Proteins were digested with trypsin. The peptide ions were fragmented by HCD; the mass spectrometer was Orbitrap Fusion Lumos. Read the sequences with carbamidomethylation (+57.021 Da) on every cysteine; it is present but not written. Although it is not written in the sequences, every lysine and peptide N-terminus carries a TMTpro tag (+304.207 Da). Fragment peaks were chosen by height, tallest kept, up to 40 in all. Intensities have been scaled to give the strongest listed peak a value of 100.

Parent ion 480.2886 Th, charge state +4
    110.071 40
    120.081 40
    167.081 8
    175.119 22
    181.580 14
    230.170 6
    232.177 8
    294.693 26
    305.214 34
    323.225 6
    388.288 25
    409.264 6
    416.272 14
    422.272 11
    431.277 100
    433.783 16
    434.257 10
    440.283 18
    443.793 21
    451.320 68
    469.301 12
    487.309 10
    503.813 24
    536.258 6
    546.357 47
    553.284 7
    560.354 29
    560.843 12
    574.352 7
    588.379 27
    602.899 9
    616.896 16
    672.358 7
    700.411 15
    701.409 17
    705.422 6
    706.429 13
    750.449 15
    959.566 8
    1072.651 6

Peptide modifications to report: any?
Yes (phosphorylation on S4).

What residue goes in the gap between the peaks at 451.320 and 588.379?
With a residue mass of 137.059, histidine (H) matches the gap of 137.059.

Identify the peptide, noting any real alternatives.
EKAS(ph)ILHK (almost certain)

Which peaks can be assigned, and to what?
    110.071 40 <imm. H>
    120.081 40 <?>
    167.081 8 <?>
    175.119 22 <?>
    181.580 14 <?>
    230.170 6 <?>
    232.177 8 <?>
    294.693 26 <y2^2+>
    305.214 34 <whole tag>
    323.225 6 <?>
    388.288 25 <?>
    409.264 6 <?>
    416.272 14 <?>
    422.272 11 <?>
    431.277 100 <?>
    433.783 16 <b2^2+>
    434.257 10 <b1>
    440.283 18 <?>
    443.793 21 <?>
    451.320 68 <y1>
    469.301 12 <b3^2+>
    487.309 10 <?>
    503.813 24 <b4-98^2+>
    536.258 6 <?>
    546.357 47 <?>
    553.284 7 <?>
    560.354 29 <b5-98^2+>
    560.843 12 <?>
    574.352 7 <?>
    588.379 27 <y2>
    602.899 9 <?>
    616.896 16 <b6-98^2+>
    672.358 7 <?>
    700.411 15 <?>
    701.409 17 <?>
    705.422 6 <?>
    706.429 13 <?>
    750.449 15 <?>
    959.566 8 <prec^2+>
    1072.651 6 <?>

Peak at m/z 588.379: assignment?
m/z 588.379 is identified as y2, representing the last 2 residues (HK), charge 1+.

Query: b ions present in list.
b1, b2 and b3.

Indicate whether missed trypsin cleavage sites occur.
Count: 1. Location: after K2.

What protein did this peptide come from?
Sodium/potassium/calcium exchanger 2 (SLC24A2, Q9UI40), residues 381 to 388.